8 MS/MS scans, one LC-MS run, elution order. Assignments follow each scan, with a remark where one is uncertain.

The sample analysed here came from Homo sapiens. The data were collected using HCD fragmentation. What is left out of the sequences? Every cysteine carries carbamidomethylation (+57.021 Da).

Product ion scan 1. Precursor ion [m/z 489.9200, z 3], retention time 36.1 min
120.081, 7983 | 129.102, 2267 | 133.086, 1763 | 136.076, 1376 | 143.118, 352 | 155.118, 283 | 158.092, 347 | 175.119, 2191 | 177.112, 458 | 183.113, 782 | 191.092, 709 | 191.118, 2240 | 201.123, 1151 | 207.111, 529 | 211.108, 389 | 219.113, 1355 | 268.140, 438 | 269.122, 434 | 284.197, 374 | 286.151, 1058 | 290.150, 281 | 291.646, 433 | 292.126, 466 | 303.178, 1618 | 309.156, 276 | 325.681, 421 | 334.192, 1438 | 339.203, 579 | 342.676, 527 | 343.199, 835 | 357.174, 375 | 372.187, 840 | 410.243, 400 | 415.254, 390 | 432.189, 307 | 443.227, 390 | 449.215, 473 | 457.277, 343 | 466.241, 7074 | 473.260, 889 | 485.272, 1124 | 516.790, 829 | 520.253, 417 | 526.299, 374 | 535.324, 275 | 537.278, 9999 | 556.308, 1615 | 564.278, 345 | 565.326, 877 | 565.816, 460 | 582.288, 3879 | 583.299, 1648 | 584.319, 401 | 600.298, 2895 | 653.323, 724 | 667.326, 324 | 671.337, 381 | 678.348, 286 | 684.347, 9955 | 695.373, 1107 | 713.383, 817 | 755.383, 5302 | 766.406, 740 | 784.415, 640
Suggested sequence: AQRQDIAFAYQR at M+1 (good)
Interpreted peaks: y1 = 175.12 | y2 = 303.18 | y3 = 466.24 | y4 = 537.28 | y5 = 684.35 | y5 2+ = 342.68 | y6 = 755.38 | y1-NH3 = 158.09 | y2-NH3 = 286.15 | y3-NH3 = 449.22 | y4-NH3 = 520.25 | y5-NH3 = 667.33 | AF-CO internal = 191.12 | AF internal = 219.11 | AFA internal = 290.15 | QDI internal = 357.17 | immonium F = 120.08 | immonium Y = 136.08

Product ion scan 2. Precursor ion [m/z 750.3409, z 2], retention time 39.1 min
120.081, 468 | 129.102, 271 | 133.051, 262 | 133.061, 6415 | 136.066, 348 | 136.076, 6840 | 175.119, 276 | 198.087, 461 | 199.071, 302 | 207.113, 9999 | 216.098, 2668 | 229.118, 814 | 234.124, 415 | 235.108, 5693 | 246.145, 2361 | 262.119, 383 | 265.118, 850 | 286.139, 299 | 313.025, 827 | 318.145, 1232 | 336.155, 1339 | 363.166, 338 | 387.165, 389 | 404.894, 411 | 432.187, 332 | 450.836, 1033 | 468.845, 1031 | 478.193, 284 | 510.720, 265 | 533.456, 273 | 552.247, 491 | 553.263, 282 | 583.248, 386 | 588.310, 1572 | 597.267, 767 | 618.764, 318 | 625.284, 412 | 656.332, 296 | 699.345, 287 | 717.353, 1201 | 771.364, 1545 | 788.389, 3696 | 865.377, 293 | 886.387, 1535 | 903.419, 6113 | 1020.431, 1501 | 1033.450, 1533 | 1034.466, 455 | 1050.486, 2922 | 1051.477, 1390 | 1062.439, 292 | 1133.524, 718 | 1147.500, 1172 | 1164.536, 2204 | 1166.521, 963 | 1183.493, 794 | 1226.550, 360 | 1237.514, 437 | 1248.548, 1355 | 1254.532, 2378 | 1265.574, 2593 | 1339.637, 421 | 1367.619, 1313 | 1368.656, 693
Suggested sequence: AYTNFDAERDALN (firm)
Interpreted peaks: y1 = 133.06 | y2 = 246.15 | y5 = 588.31 | y6 = 717.35 | y7 = 788.39 | y8 = 903.42 | y9 = 1050.49 | y10 = 1164.54 | y11 = 1265.57 | b2 = 235.11 | b3 = 336.16 | b5 = 597.27 | b10 = 1183.49 | b11 = 1254.53 | b12 = 1367.62 | y2-NH3 = 229.12 | y6-H2O = 699.35 | y7-NH3 = 771.36 | y8-NH3 = 886.39 | y9-NH3 = 1033.45 | y10-NH3 = 1147.50 | y11-NH3 = 1248.55 | b3-H2O = 318.15 | b4-H2O = 432.19 | b10-H2O 2+ = 583.25 | b11-NH3 = 1237.51 | b11-H2O 2+ = 618.76 | a2 = 207.11 | a11 = 1226.55 | TN-H2O internal = 198.09 | TN internal = 216.10 | NF-CO internal = 234.12 | NF internal = 262.12 | YT internal = 265.12 | TNF internal = 363.17 | TNFD internal = 478.19 | immonium F = 120.08 | immonium Y = 136.08

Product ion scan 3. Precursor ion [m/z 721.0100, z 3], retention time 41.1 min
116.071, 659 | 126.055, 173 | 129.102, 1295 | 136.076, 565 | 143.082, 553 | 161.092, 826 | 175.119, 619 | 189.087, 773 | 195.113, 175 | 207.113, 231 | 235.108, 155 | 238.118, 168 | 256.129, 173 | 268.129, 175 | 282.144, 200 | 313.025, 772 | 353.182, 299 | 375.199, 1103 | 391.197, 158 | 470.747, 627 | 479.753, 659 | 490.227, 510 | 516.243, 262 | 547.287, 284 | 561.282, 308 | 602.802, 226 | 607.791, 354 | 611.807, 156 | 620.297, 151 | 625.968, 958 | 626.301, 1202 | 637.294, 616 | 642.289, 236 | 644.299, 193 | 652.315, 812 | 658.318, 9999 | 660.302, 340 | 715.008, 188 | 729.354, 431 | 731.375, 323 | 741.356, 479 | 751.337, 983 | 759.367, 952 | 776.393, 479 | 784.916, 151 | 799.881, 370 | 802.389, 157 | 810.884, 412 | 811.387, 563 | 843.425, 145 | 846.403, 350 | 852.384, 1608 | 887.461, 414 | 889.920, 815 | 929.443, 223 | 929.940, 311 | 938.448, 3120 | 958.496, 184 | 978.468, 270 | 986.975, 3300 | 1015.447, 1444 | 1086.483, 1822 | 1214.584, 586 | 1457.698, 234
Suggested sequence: STPPSAYGSVKAYTNFDAER (firm)
Interpreted peaks: y1 = 175.12 | y3 = 375.20 | y4 = 490.23 | y5 = 637.29 | y6 = 751.34 | y7 = 852.38 | y8 = 1015.45 | y9 = 1086.48 | y10 = 1214.58 | y10 2+ = 607.79 | y13 = 1457.70 | y13 2+ = 729.35 | y14 2+ = 810.88 | y15 2+ = 846.40 | y16 2+ = 889.92 | y17 2+ = 938.45 | y17 3+ = 625.97 | y18 2+ = 986.98 | y18 3+ = 658.32 | b2 = 189.09 | b18 2+ = 929.44 | y17-NH3 2+ = 929.94 | y18-NH3 2+ = 978.47 | b3-H2O = 268.13 | a2 = 161.09 | parent-H2O 3+ = 715.01 | PP internal = 195.11 | AY-CO internal = 207.11 | AY internal = 235.11 | PSA-H2O internal = 238.12 | PSA internal = 256.13 | PPS internal = 282.14 | PPSA internal = 353.18 | PPSAY internal = 516.24 | immonium Y = 136.08 | y17 3+ isotope = 626.30 | y14 2+ isotope = 811.39

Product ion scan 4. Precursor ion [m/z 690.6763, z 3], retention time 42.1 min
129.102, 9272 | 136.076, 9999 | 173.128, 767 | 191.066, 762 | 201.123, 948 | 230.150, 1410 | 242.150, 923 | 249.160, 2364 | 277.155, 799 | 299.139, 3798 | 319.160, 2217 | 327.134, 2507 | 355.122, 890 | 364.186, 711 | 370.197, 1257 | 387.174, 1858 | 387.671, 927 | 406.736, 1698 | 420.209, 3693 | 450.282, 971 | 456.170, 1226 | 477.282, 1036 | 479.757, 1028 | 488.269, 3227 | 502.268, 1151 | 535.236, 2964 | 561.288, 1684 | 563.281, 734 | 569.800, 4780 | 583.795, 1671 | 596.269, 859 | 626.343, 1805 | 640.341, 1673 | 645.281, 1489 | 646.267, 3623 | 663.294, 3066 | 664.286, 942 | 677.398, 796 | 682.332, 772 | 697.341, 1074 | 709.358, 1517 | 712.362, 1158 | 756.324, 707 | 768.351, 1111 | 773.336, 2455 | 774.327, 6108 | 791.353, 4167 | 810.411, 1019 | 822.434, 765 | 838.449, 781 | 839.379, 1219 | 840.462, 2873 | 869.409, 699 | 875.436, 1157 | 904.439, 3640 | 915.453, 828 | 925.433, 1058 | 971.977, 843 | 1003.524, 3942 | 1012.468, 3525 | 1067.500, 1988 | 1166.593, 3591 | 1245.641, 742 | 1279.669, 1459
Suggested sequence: KYGKSLYYYIQQDTKGD (firm)
Interpreted peaks: y2 = 191.07 | y3 = 319.16 | y4 = 420.21 | y5 = 535.24 | y6 = 663.29 | y7 = 791.35 | y8 = 904.44 | y9 = 1067.50 | b4 = 477.28 | b6 = 677.40 | b7 = 840.46 | b8 = 1003.52 | b8 2+ = 502.27 | b9 = 1166.59 | b9 2+ = 583.80 | b10 = 1279.67 | b10 2+ = 640.34 | y6-H2O = 645.28 | y6-NH3 = 646.27 | y7-H2O = 773.34 | y7-NH3 = 774.33 | y7-H2O 2+ = 387.17 | y7-NH3 2+ = 387.67 | SL-CO internal = 173.13 | SL internal = 201.12 | TK internal = 230.15 | IQ internal = 242.15 | LY-CO internal = 249.16 | LY internal = 277.16 | YY-CO internal = 299.14 | YY internal = 327.13 | SLY internal = 364.19 | immonium Y = 136.08

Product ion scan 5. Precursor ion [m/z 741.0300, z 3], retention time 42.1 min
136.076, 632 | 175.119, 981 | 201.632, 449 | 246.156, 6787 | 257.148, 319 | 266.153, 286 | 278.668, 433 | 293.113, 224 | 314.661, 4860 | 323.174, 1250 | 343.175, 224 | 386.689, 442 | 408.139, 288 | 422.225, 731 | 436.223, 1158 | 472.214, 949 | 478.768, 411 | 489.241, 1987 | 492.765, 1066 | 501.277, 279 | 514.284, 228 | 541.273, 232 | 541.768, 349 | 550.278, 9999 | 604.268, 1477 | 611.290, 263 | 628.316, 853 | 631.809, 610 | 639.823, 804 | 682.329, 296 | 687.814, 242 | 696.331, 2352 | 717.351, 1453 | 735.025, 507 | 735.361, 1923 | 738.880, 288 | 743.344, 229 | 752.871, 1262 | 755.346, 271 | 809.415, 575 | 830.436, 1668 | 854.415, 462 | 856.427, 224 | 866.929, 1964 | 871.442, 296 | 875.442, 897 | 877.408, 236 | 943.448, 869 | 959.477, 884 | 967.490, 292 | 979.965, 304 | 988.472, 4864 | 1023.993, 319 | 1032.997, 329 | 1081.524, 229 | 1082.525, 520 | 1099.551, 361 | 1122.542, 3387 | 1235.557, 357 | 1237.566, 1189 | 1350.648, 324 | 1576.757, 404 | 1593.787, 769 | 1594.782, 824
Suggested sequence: RRAEDGSVIDYELIDQDAR (firm)
Interpreted peaks: y1 = 175.12 | y2 = 246.16 | y4 = 489.24 | y5 = 604.27 | y6 = 717.35 | y7 = 830.44 | y8 = 959.48 | y9 = 1122.54 | y10 = 1237.57 | y11 = 1350.65 | y14 = 1593.79 | y18 2+ = 1033.00 | b4 2+ = 257.15 | b5 = 628.32 | b5 2+ = 314.66 | b6 2+ = 343.18 | b7 2+ = 386.69 | b8 = 871.44 | b8 2+ = 436.22 | b9 2+ = 492.77 | b10 = 1099.55 | b10 2+ = 550.28 | b11 2+ = 631.81 | b12 2+ = 696.33 | b13 2+ = 752.87 | b14 2+ = 809.42 | b15 2+ = 866.93 | b17 2+ = 988.47 | b18 2+ = 1023.99 | y4-NH3 = 472.21 | y14-NH3 = 1576.76 | b5-NH3 = 611.29 | b7-NH3 = 755.35 | b8-NH3 = 854.42 | b9-NH3 = 967.49 | b10-NH3 = 1082.53 | b10-H2O 2+ = 541.27 | b10-NH3 2+ = 541.77 | b12-NH3 2+ = 687.81 | b17-NH3 2+ = 979.97 | parent-H2O 3+ = 735.03 | parent-NH3 3+ = 735.36 | YE internal = 293.11 | DYE internal = 408.14 | immonium Y = 136.08 | y14 isotope = 1594.78

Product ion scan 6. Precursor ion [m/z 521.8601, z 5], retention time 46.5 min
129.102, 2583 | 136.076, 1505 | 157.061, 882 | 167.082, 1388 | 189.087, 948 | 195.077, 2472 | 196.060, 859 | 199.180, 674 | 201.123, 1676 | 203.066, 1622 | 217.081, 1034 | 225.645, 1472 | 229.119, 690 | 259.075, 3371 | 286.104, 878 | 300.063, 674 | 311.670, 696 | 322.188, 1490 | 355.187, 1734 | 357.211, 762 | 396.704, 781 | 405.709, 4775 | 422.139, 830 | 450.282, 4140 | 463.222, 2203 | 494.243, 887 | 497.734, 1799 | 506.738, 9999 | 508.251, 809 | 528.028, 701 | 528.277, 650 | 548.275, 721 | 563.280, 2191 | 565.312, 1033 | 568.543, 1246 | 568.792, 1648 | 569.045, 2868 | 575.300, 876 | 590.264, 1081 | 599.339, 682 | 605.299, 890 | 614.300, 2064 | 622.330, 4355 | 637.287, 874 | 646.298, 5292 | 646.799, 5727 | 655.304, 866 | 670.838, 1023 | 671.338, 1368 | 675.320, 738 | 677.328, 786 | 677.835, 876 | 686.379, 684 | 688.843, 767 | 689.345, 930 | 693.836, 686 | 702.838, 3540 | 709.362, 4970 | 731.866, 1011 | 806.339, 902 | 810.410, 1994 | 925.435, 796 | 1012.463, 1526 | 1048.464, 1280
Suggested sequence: QEKYQKSLSDMVRSDTSGDFRK (good)
Interpreted peaks: y3 = 450.28 | y3 2+ = 225.65 | y4 = 565.31 | y5 = 622.33 | y5 2+ = 311.67 | y6 = 709.36 | y6 2+ = 355.19 | y7 = 810.41 | y7 2+ = 405.71 | y8 = 925.44 | y8 2+ = 463.22 | y9 = 1012.46 | y9 2+ = 506.74 | b5 = 677.33 | y1-H2O = 129.10 | y5-NH3 = 605.30 | y7-H2O 2+ = 396.70 | y9-H2O 2+ = 497.73 | TS internal = 189.09 | SL internal = 201.12 | SD internal = 203.07 | DT internal = 217.08 | immonium Y = 136.08

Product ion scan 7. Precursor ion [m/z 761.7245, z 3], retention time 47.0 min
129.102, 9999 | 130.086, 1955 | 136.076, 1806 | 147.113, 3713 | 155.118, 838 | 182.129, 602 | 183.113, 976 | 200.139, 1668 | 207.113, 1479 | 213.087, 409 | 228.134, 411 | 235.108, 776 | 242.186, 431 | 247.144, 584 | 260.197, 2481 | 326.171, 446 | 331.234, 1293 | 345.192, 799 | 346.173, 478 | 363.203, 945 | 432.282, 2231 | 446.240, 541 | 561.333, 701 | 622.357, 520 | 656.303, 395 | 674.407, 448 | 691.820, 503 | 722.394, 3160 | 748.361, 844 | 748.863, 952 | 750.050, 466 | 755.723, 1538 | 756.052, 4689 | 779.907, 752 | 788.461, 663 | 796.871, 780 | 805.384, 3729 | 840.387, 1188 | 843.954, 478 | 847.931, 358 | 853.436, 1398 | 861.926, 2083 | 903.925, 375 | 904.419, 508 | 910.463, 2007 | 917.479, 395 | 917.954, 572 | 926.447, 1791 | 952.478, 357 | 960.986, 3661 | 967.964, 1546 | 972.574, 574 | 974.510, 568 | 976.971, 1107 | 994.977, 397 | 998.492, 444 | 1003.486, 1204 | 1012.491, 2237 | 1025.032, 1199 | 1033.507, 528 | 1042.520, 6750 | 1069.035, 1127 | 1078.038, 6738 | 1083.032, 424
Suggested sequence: KAYTNFDAERDALNIETAIK (firm)
Interpreted peaks: y1 = 147.11 | y2 = 260.20 | y3 = 331.23 | y4 = 432.28 | y6 = 674.41 | y9 = 972.57 | y11 2+ = 622.36 | y13 2+ = 722.39 | y14 2+ = 779.91 | y15 2+ = 853.44 | y16 2+ = 910.46 | y17 2+ = 960.99 | y18 2+ = 1042.52 | y19 2+ = 1078.04 | b2 = 200.14 | b3 = 363.20 | b7 = 840.39 | b11 2+ = 656.30 | b12 2+ = 691.82 | b13 2+ = 748.36 | b14 2+ = 805.38 | b15 2+ = 861.93 | b16 2+ = 926.45 | b17 2+ = 976.97 | b18 2+ = 1012.49 | b19 2+ = 1069.04 | y1-H2O = 129.10 | y1-NH3 = 130.09 | y2-H2O = 242.19 | y17-NH3 2+ = 952.48 | y18-H2O 2+ = 1033.51 | b2-H2O = 182.13 | b2-NH3 = 183.11 | b3-H2O = 345.19 | b3-NH3 = 346.17 | b4-H2O = 446.24 | b14-NH3 2+ = 796.87 | b17-H2O 2+ = 967.96 | b18-H2O 2+ = 1003.49 | parent-H2O 3+ = 755.72 | parent-NH3 3+ = 756.05 | AY-CO internal = 207.11 | LN internal = 228.13 | AY internal = 235.11 | immonium Y = 136.08 | b13 2+ isotope = 748.86

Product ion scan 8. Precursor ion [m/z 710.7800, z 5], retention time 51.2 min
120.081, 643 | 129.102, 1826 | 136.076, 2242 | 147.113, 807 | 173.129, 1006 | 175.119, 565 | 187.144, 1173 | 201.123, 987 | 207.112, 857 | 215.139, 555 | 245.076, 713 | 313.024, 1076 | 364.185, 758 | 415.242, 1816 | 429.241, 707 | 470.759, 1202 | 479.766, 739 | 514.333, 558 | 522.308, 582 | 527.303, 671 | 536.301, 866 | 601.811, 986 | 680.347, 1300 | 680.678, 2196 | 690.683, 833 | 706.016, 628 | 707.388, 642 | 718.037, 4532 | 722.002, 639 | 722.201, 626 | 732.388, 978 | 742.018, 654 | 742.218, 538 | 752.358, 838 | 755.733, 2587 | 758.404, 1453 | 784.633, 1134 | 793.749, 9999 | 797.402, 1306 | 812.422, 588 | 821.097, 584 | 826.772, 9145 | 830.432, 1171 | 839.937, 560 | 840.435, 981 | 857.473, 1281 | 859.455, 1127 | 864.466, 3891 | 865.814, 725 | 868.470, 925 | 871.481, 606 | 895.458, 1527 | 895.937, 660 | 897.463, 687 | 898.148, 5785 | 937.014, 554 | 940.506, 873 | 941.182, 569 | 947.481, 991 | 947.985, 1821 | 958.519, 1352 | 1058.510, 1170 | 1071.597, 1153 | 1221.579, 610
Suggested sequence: KTKGVDEVTIVN[+0.9840]ILTNRSNAQRQDIAFAYQR (speculative); else KTKGVDEVTIVNILTN[+0.9840]RSNAQRQDIAFAYQR (speculative); else KTKGVDEVTIVNILTNRSN[+0.9840]AQRQDIAFAYQR (speculative); else KTKGVDEVTIVNILTNRSNAQRQ[+0.9840]DIAFAYQR (speculative)
Same sequence; the site is what is uncertain.
Interpreted peaks (top candidate): y1 = 175.12 | y7 = 868.47 | y17 3+ = 680.35 | y18 3+ = 718.04 | y19 3+ = 755.73 | b5 = 514.33 | b7 = 758.40 | b8 = 857.47 | b8 2+ = 429.24 | b9 = 958.52 | b9 2+ = 479.77 | b10 = 1071.60 | b10 2+ = 536.30 | b8-NH3 = 840.44 | b9-H2O = 940.51 | b9-H2O 2+ = 470.76 | b10-H2O 2+ = 527.30 | parent-NH3 5+ = 707.39 | immonium F = 120.08 | immonium Y = 136.08 | y17 3+ isotope = 680.68